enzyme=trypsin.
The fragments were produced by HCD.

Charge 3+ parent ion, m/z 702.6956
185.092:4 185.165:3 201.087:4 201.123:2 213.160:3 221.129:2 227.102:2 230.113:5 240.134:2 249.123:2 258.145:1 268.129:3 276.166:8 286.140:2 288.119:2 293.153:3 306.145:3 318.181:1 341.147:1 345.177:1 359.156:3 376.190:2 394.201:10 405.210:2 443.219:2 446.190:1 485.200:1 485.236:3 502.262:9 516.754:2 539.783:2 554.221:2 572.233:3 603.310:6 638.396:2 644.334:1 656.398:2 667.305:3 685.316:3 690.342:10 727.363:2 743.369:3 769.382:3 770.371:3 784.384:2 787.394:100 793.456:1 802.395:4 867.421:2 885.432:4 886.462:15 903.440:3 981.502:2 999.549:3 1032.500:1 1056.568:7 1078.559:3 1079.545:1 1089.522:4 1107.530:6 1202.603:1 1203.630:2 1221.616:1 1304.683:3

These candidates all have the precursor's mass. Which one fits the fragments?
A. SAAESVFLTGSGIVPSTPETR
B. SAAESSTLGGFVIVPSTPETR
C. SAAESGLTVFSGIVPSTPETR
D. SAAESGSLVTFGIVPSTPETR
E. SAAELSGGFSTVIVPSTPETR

Candidate D, SAAESGSLVTFGIVPSTPETR.

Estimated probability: 99%
Explained peaks: {"y7": 787.39, "y8": 886.46, "y6": 690.34, "y7 2+": 394.20, "y4": 502.26, "y2": 276.17, "y10": 1056.57, "y5": 603.31, "b12": 1107.53, "b3": 230.11, "b12-H2O": 1089.52, "b9": 802.40, "b10-H2O": 885.43, "PS internal": 185.09, "AE internal": 201.09, "y4-NH3": 485.24, "y5-H2O 2+": 293.15, "b4": 359.16, "PST-H2O internal": 268.13, "y7-H2O": 769.38, "b8-H2O": 685.32, "b10": 903.44, "y12": 1304.68, "LV internal": 213.16, "TFG internal": 306.15, "LV-CO internal": 185.17, "y7-NH3": 770.37, "b7-H2O": 572.23, "y9": 999.55, "y11": 1203.63, "PST internal": 286.14, "b9-H2O": 784.38, "TF internal": 249.12, "SL internal": 201.12, "y3": 405.21, "TF-CO internal": 221.13, "PE internal": 227.10, "GSL-H2O internal": 240.13, "AES internal": 288.12, "GSL internal": 258.15, "b11-H2O": 1032.50, "b6-H2O": 485.20, "y12-NH3 2+": 644.33, "b5": 446.19, "b13-H2O": 1202.60, "SGSL internal": 345.18, "FGI internal": 318.18, "b4-H2O": 341.15}